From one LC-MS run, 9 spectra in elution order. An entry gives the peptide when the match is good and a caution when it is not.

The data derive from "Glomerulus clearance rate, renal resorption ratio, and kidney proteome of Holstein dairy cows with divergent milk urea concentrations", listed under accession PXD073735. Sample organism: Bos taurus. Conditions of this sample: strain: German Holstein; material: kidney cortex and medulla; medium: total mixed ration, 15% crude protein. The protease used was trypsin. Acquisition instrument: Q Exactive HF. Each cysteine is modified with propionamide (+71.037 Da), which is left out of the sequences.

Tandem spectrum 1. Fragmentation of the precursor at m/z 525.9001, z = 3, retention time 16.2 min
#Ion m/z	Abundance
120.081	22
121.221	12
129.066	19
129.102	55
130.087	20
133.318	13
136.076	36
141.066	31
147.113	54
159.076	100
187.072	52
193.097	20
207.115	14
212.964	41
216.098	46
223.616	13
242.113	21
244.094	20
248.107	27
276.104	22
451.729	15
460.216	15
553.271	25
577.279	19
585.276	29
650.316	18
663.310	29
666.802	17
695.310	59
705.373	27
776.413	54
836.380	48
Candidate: DAGYSTEM[Oxidation]KEDSVK
Certainty: probable, 90%
Annotation:
- 147.113: y1+
- 577.279: y5+
- 705.373: y6+
- 585.276: y10++
- 666.802: y11++
- 695.310: y12++
- 187.072: b2+
- 244.094: b3+
- 129.102: y1-H2O+
- 130.087: y1-NH3+
- 553.271: y10-CH4SO++
- 663.310: y12-CH4SO++
- 159.076: a2+
- 216.098: a3+
- 129.066: internal AG
- 136.076: immonium Y

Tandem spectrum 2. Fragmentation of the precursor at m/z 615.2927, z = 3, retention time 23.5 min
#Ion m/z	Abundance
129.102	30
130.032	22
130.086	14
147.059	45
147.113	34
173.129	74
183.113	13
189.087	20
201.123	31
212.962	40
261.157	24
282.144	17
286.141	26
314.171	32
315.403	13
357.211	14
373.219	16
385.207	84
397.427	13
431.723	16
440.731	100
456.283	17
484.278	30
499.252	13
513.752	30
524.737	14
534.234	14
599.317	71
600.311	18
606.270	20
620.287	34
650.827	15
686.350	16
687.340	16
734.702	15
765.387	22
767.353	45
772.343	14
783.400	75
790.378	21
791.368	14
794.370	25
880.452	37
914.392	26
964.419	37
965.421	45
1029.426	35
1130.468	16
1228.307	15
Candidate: KFQEQECPPSPEPTR
Certainty: probable, 90%
Annotation:
- 373.219: y3+
- 599.317: y5+
- 686.350: y6+
- 783.400: y7+
- 880.452: y8+
- 440.731: y8++
- 790.378: b6+
- 964.419: b7+
- 765.387: y7-H2O+
- 431.723: y8-H2O++
- 282.144: internal PPS
- 965.421: b7+ iso1

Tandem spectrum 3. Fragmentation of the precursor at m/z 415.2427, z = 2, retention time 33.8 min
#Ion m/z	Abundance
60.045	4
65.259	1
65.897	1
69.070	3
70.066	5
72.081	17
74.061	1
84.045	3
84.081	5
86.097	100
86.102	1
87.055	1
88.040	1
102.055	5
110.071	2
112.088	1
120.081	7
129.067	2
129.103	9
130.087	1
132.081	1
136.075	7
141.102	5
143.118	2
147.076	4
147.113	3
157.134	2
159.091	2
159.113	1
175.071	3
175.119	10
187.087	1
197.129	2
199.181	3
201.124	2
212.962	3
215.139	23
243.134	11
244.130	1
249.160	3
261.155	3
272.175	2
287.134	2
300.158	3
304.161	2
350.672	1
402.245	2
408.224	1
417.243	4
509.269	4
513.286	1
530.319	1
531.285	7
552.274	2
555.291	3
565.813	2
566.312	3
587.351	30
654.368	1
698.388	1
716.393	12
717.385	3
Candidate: IEGLIER
Certainty: secure, 98%
Annotation:
- 175.119: y1+
- 304.161: y2+
- 417.243: y3+
- 587.351: y5+
- 716.393: y6+
- 243.134: b2+
- 300.158: b3+
- 287.134: y2-NH3+
- 698.388: y6-H2O+
- 215.139: a2+
- 84.045: immonium E-H2O
- 86.097: immonium L/I
- 102.055: immonium E
- 112.088: immonium R-NH3

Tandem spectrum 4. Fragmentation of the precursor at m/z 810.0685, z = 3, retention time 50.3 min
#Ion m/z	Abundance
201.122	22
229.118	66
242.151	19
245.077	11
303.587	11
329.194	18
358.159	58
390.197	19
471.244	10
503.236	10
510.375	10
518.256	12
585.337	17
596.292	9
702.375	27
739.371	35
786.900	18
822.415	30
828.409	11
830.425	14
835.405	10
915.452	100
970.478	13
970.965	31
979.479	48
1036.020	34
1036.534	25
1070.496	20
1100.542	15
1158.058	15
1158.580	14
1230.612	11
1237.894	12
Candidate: LDELQGEAASREDAIQALQNEK
Certainty: secure, 99%
Annotation:
- 390.197: y3+
- 518.256: y4+
- 702.375: y6+
- 830.425: y7+
- 786.900: y14++
- 822.415: y15++
- 915.452: y17++
- 979.479: y18++
- 1036.020: y19++
- 1100.542: y20++
- 1158.058: y21++
- 229.118: b2+
- 358.159: b3+
- 471.244: b4+
- 970.478: y18-H2O++
- 970.965: y18-NH3++
- 201.122: a2+
- 242.151: internal LQ
- 245.077: internal DE

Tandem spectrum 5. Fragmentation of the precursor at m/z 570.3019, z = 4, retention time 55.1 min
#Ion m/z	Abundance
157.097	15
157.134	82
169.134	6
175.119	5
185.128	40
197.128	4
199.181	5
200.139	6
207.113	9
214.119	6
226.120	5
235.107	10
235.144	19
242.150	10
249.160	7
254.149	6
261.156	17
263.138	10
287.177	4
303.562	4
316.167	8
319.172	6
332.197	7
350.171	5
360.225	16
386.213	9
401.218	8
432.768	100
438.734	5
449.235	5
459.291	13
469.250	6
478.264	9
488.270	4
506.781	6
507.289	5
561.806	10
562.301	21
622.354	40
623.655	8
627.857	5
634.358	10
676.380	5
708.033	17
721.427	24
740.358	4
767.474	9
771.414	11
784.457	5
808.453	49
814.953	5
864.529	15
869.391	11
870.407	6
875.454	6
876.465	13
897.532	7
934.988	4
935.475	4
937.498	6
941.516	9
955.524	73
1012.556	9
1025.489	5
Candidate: GVGPVKENDEIQAGIHGVLSMK
Certainty: probable, 90%
Annotation:
- 478.264: y4+
- 634.358: y6+
- 771.414: y7+
- 386.213: y7++
- 941.516: y9+
- 1012.556: y10+
- 506.781: y10++
- 934.988: y17++
- 623.655: y17+++
- 708.033: y20+++
- 157.097: b2+
- 214.119: b3+
- 1025.489: b10+
- 561.806: y11-H2O++
- 562.301: y11-NH3++
- 261.156: b6-NH3++

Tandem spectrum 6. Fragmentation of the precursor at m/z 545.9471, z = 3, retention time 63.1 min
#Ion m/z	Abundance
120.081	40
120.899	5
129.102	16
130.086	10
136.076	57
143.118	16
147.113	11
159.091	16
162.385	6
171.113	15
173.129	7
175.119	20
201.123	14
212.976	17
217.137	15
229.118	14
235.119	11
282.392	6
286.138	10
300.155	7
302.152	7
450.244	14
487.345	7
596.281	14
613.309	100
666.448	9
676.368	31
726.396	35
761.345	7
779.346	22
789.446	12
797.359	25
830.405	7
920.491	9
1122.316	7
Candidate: HPFVDSNLLYQFR
Certainty: secure, 99%
Annotation:
- 175.119: y1+
- 450.244: y3+
- 613.309: y4+
- 726.396: y5+
- 235.119: b2+
- 596.281: b5+
- 797.359: b7+
- 779.346: b7-H2O+
- 120.081: immonium F
- 136.076: immonium Y

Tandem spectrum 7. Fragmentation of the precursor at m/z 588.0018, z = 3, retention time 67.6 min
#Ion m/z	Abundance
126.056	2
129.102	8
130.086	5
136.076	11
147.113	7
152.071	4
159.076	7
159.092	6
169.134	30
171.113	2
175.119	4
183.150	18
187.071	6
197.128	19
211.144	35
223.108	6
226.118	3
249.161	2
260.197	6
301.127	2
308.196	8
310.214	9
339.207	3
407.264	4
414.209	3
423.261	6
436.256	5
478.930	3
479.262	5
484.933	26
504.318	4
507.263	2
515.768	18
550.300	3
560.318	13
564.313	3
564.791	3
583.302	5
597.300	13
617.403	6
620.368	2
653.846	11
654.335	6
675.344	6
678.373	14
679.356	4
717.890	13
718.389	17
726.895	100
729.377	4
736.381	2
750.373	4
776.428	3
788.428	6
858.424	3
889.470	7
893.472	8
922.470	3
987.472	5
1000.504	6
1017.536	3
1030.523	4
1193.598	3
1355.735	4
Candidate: LPVPPLQQTLDHYLK
Certainty: secure, 99%
Annotation:
- 147.113: y1+
- 260.197: y2+
- 423.261: y3+
- 560.318: y4+
- 675.344: y5+
- 788.428: y6+
- 889.470: y7+
- 1017.536: y8+
- 1355.735: y11+
- 678.373: y11++
- 726.895: y12++
- 484.933: y12+++
- 776.428: y13++
- 211.144: b2+
- 310.214: b3+
- 407.264: b4+
- 504.318: b5+
- 617.403: b6+
- 129.102: y1-H2O+
- 130.086: y1-NH3+
- 1000.504: y8-NH3+
- 564.791: y9-NH3++
- 717.890: y12-H2O++
- 718.389: y12-NH3++
- 183.150: a2+
- 169.134: internal PV-CO
- 197.128: internal PV
- 301.127: internal HY
- 308.196: internal PPL
- 436.256: internal PPLQ
- 564.313: internal PPLQQ
- 136.076: immonium Y

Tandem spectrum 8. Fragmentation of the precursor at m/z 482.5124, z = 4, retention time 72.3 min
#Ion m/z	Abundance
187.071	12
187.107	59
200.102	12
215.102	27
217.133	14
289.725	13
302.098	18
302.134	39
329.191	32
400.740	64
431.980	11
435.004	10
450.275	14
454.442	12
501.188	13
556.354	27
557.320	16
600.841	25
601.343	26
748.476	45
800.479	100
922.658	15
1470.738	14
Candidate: AQDEGLLSDVVPFKVPGR
Certainty: probable, 90%
Annotation:
- 329.191: y3+
- 556.354: y5+
- 800.479: y7+
- 400.740: y7++
- 450.275: y8++
- 557.320: y10++
- 600.841: y11++
- 200.102: b2+
- 501.188: b5+
- 187.071: internal EG
- 187.107: internal DV-CO
- 215.102: internal DV
- 302.098: internal DEG
- 302.134: internal SDV
- 601.343: y11++ iso1

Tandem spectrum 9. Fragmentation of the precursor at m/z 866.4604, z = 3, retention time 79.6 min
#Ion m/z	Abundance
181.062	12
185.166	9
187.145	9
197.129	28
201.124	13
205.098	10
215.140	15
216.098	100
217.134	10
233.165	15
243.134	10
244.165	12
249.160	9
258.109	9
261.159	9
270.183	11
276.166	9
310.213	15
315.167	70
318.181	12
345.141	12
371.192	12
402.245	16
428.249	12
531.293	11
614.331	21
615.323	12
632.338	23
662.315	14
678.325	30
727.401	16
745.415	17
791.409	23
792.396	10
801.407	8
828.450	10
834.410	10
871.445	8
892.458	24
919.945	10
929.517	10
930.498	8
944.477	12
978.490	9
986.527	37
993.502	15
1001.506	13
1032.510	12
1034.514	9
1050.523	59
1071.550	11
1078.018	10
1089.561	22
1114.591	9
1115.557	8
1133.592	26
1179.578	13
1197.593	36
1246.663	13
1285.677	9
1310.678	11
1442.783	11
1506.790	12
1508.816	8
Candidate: LEQLILSDIGISSIHFPDAGIGCK
Certainty: uncertain, 60%
Annotation:
- 978.490: y9+
- 944.477: y18++
- 243.134: b2+
- 371.192: b3+
- 215.140: a2+